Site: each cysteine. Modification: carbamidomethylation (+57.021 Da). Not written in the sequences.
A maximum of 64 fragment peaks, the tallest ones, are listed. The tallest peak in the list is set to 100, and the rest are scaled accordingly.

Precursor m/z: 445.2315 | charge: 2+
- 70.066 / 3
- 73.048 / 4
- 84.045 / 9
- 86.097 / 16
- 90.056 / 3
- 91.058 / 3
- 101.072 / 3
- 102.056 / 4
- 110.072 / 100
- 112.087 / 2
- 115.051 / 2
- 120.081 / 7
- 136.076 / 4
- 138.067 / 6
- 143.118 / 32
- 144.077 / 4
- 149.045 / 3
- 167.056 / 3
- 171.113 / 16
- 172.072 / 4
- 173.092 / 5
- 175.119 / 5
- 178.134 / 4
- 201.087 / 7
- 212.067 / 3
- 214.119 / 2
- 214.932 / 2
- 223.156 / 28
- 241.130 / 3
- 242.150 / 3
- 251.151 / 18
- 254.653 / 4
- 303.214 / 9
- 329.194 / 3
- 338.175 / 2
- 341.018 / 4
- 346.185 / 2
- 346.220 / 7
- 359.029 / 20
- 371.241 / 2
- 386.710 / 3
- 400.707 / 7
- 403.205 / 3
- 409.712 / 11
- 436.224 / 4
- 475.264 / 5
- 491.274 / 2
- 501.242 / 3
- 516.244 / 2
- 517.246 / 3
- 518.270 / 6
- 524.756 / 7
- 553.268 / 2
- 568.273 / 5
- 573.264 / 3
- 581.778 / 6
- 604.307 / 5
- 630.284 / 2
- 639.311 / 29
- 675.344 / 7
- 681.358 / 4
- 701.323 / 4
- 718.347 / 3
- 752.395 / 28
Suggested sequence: HLTRYEA
Conf.: 0.85
Modified residues: none
Bond coverage: 4 of 6
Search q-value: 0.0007
Organism: Candidatus Nitrospira
Observed mass: 888.448 Da
Peak identities: 84.045 imm(E-H2O) | 86.097 imm(L/I) | 90.056 y1 | 102.056 imm(E) | 110.072 imm(H) | 112.087 imm(R-NH3) | 136.076 imm(Y) | 201.087 y2-H2O | 223.156 a2 | 251.151 b2 | 254.653 b4^2 | 371.241 int LTR | 400.707 b6^2 | 436.224 precursor-H2O^2 | 491.274 b4-NH3 | 639.311 y5 | 752.395 y6

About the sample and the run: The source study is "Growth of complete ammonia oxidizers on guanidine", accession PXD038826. Species sampled: Candidatus Nitrospira inopinata. The protein sample was treated with trypsin for digestion. Instrument: Q Exactive HF; fragmentation: HCD.